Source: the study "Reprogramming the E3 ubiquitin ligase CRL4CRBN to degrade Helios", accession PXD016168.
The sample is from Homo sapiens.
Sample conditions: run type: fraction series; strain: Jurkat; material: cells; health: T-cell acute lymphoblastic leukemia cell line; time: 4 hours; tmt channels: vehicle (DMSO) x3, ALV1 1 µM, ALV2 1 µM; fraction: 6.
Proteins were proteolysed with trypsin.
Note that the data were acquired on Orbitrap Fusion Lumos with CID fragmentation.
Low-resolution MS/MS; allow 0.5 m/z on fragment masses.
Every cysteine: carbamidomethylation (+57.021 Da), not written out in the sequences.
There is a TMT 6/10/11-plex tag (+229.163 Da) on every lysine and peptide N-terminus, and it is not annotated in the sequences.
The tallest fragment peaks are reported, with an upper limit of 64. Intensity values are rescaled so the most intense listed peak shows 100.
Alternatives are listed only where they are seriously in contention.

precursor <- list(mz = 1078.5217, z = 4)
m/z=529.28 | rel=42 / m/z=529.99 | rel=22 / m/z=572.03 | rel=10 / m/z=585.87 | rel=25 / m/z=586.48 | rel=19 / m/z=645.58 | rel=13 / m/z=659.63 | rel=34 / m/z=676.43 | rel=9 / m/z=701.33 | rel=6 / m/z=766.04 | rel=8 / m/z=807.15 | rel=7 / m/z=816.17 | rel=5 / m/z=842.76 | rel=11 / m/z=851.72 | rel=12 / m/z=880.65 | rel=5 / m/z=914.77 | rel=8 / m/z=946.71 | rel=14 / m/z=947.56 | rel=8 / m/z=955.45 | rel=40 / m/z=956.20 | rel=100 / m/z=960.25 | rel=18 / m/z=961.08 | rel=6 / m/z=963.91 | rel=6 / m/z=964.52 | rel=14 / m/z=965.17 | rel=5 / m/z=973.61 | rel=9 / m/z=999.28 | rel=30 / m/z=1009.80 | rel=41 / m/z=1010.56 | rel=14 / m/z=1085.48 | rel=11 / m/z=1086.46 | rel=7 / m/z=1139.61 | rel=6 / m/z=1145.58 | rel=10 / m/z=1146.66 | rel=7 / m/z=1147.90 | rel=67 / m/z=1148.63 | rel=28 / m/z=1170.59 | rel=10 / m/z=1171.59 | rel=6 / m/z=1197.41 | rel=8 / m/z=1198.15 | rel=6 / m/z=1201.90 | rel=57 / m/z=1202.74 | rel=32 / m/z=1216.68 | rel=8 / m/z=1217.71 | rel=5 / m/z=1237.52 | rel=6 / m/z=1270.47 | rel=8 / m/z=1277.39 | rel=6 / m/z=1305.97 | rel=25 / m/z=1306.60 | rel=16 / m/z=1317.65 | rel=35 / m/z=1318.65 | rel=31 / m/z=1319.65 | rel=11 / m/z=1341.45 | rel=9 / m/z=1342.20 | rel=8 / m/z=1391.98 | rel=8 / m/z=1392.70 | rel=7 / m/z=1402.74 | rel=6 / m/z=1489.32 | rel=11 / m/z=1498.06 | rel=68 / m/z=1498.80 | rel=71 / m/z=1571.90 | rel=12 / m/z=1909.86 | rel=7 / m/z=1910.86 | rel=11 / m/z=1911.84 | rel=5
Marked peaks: y6 = 973.61, y8 = 1145.58, y9 = 1216.68, y10 = 1402.74, y14 = 1909.86, y18²⁺ = 1147.90, y19²⁺ = 1197.41, y20²⁺ = 1277.39, y21²⁺ = 1305.97, y22²⁺ = 1341.45, y23²⁺ = 1391.98, y25²⁺ = 1498.06, y25³⁺ = 999.28, b3 = 529.28, b4 = 676.43, b8 = 1170.59, b8²⁺ = 585.87, b9 = 1317.65, b9²⁺ = 659.63, b12²⁺ = 816.17, b15²⁺ = 960.25, b16²⁺ = 1009.80, b20²⁺ = 1201.90, b13²⁺ or y20³⁺ = 851.72, y14²⁺ or y6-H2O = 955.45, y8+i = 1146.66, b8+i = 1171.59, y9+i = 1217.71
What it could be:
  AVEFHEDLFPDTAGCVPATDPHSWWAGDNQQVQK, probability 99%
Mods: only the fixed ones
Chemical formula: C187[13C]8H282N48[15N]2O59S
Precursor error: +1.0 ppm
Cleavages seen: 15 of 33
Source protein: Coronin-7 (CORO7, P57737)
Measured neutral mass: 4310.058 Da